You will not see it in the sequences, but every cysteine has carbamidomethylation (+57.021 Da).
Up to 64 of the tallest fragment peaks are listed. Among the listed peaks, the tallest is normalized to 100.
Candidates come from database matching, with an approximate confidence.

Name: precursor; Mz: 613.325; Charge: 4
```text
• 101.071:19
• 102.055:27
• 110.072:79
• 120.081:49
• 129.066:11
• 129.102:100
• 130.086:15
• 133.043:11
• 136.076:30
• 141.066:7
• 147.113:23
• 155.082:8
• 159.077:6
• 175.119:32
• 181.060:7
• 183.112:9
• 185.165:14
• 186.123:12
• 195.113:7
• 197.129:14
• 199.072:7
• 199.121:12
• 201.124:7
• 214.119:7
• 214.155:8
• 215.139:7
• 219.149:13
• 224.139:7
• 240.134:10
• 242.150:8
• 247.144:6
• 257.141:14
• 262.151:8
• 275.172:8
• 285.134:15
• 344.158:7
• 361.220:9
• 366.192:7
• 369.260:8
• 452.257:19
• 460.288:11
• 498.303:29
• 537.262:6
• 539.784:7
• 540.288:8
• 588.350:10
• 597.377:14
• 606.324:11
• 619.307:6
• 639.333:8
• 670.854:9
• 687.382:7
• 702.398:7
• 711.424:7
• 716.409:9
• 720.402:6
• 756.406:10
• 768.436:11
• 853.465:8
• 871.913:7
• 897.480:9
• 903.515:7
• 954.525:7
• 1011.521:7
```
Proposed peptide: RLVEVNGENVEKETHQQVVSR
Match probability: 99%
Modified residues: none; Monoisotopic mass: 2449.2673 Da; Backbone bonds with an ion: 17 of 20; Neutral mass: 2449.271 Da
Ion assignments: y1 = 175.119; y2 = 262.151; y3 = 361.220; y4 = 460.288; y5 = 588.350; y6 = 716.409; y7 = 853.465; y8 = 954.525; y10(2+) = 606.324; y11(2+) = 670.854; b3 = 369.260; b4 = 498.303; b5 = 597.377; b6 = 711.424; b7 = 768.436; b8 = 897.480; b9 = 1011.521; immonium Q = 101.071; immonium E = 102.055; immonium H = 110.072

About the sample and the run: The sample was taken from Homo sapiens. Sample details: strain: ZR-75-1; material: cultured breast cancer cells; health: breast carcinoma cell line; method: label-free LC-MS/MS, Q Exactive. Fragmentation | HCD.